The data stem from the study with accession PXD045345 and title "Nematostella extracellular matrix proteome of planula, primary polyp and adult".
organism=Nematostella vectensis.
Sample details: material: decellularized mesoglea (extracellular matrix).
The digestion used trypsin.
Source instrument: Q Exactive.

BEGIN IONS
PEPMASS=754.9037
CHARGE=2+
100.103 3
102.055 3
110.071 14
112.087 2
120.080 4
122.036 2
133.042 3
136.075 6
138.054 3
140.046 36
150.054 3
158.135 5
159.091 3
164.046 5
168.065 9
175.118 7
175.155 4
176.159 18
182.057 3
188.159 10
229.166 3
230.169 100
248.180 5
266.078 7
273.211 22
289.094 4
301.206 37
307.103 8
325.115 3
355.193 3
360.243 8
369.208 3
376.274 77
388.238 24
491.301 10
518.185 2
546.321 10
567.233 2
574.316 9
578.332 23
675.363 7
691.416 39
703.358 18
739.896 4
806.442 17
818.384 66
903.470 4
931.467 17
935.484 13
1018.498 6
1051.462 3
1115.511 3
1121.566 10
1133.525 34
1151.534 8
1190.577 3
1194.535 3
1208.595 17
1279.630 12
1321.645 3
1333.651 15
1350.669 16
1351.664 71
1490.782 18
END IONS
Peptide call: (tmt)-ASWEDISDK(tmt)
Estimated confidence: 99%
Other contenders: nothing close
Chemical formula: C61[13C]8H107N13[15N]2O22
Monoisotopic mass: 1507.7924 Da
Error: +0.3 ppm
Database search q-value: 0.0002
Source protein: beta-N-acetylhexosaminidase (NEMVEDRAFT_v1g241973, A7S0E8)
Location: 718-726
Taxon: Nematostella vectensis
Precursor neutral mass: 1507.793 Da
Residues whose order the peaks leave open: none
Peak identities: {"y_1": 376.274, "y_2": 491.301, "y_3": 578.332, "y_4": 691.416, "y_5": 806.442, "y_6": 935.484, "y_7": 1121.566, "y_8": 1208.595, "b_1": 301.206, "b_2": 388.238, "b_3": 574.316, "b_4": 703.358, "b_5": 818.384, "b_6": 931.467, "b_7": 1018.498, "b_8": 1133.525, "y_8-H2O": 1190.577, "b_8-H2O": 1115.511, "a_1": 273.211, "a_2": 360.243, "a_3": 546.321, "a_4": 675.363, "a_6": 903.470, "int(SWED)": 518.185, "imm(E)": 102.055, "imm(W)": 159.091, "cleaved tag": 230.169}